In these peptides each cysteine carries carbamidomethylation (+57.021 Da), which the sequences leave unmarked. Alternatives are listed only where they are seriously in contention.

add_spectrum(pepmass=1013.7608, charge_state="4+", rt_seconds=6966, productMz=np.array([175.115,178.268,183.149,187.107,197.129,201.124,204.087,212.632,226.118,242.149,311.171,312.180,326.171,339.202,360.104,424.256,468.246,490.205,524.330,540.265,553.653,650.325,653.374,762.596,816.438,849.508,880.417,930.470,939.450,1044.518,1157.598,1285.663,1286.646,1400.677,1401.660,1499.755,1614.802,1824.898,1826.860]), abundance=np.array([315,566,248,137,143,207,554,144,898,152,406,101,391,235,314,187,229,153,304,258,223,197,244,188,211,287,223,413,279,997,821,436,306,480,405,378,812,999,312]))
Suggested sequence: LQSILYVDEDIPQLELDNEPIDVDQLNNYEVLHR
Conf.: fairly confident
Lower-ranked matches: none found
Chemical formula: C179H279N45O62; Theoretical neutral mass: 4051.0062 Da; Precursor mass error: +1.9 ppm; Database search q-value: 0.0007; Precursor neutral mass: 4051.014 Da; Residues whose order the peaks leave open: L1-Q2, S3-E19, P20-I21, V31-L32, H33-R34
Peaks accounted for: 201.12 -> internal-SI, 226.12 -> internal-PQ, 242.15 -> b2, 311.17 -> b3-H2O, 312.18 -> y2, 326.17 -> internal-DIP, 339.20 -> internal-IPQ, 360.10 -> internal-DED, 424.26 -> b4-H2O, 468.25 -> internal-PQLE, 524.33 -> y4, 540.27 -> internal-PIDVD, 653.37 -> y5, 816.44 -> y6, 930.47 -> y7, 1044.52 -> y8, 1157.60 -> y9, 1285.66 -> y10, 1400.68 -> y11, 1499.76 -> y12, 1614.80 -> y13, 1824.90 -> y15

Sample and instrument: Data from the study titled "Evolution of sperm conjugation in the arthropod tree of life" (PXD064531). Sample conditions: organism: Cuerna striata; material: spermatostyles (pooled from several males); extract: SDS-PAGE gel slice, in-gel tryptic digest; fraction: gel slice 2. Protease for the digest: trypsin. MS instrument: Orbitrap Fusion Lumos.